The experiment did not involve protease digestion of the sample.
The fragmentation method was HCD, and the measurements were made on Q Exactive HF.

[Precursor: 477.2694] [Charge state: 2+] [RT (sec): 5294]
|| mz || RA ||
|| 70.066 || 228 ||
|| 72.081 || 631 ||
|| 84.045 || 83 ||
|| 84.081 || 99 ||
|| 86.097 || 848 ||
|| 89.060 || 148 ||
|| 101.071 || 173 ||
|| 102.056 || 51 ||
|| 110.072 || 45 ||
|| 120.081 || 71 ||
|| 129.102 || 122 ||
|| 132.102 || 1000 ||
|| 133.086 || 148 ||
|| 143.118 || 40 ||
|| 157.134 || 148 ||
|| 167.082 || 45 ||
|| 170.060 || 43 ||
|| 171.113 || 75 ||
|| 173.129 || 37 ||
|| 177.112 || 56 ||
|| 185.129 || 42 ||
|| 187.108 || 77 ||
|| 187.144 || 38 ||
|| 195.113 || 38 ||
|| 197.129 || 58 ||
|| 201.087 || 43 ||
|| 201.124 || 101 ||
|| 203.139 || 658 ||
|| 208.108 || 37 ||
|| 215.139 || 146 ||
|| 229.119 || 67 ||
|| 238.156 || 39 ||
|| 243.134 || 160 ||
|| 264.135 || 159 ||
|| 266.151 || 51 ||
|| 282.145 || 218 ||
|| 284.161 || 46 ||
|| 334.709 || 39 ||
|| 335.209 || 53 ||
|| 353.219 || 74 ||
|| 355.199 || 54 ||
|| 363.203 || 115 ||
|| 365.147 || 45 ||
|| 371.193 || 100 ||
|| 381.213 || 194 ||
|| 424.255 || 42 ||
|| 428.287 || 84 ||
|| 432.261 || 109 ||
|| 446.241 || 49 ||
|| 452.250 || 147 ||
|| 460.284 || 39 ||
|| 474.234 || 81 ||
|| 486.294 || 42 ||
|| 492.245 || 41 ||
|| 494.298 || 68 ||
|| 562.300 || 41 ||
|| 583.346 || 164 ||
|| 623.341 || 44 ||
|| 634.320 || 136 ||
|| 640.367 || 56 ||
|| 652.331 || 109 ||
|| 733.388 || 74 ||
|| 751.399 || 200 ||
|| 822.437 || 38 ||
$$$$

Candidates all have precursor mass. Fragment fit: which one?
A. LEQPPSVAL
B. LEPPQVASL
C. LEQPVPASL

A (LEQPPSVAL). Matched b and y ions by option: 9 for A, 3 for B and 6 for C.

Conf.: 0.99
Peak labels: imm P = 70.066, imm V = 72.081, imm E-H2O = 84.045, imm L/I = 86.097, imm Q = 101.071, imm E = 102.056, y1 = 132.102, internal-VA-CO = 143.118, internal-VA = 171.113, y2-H2O = 185.129, internal-SV = 187.108, internal-PP = 195.113, y2 = 203.139, a2 = 215.139, b2 = 243.134, internal-PPS-H2O = 264.135, internal-PSV-H2O = 266.151, internal-PPS = 282.145, internal-PSV = 284.161, internal-PSVA = 355.199, b3 = 371.193, internal-PPSV = 381.213, internal-PPSVA = 452.250, y5 = 486.294, y6 = 583.346, b6-H2O = 634.320, b6 = 652.331, b7-H2O = 733.388, b7 = 751.399, b8 = 822.437